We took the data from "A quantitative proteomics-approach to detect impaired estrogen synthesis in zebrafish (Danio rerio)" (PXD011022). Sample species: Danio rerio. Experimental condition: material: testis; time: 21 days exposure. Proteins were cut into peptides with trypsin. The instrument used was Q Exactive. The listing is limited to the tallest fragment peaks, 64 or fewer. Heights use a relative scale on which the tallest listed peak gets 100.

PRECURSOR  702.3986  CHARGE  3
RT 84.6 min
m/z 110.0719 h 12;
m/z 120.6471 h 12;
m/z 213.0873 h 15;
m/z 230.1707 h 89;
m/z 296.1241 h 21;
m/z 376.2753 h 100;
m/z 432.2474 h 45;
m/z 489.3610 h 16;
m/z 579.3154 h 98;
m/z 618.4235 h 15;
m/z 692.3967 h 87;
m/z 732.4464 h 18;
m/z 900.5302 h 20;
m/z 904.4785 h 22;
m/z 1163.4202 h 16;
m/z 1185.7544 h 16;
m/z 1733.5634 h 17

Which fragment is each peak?
376.2753 (y1) | 489.3610 (y2) | 732.4464 (y4) | 900.5302 (y6) | 432.2474 (b2) | 579.3154 (b3) | 692.3967 (b4) | 904.4785 (b6) | 213.0873 (PD internal) | 230.1707 (tag ion)

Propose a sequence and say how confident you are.
(tmt)-AMFLPDTLSPADQLK(tmt) - 90%

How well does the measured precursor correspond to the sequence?
The error is +4.5 ppm, given a calculated m/z of 702.3954.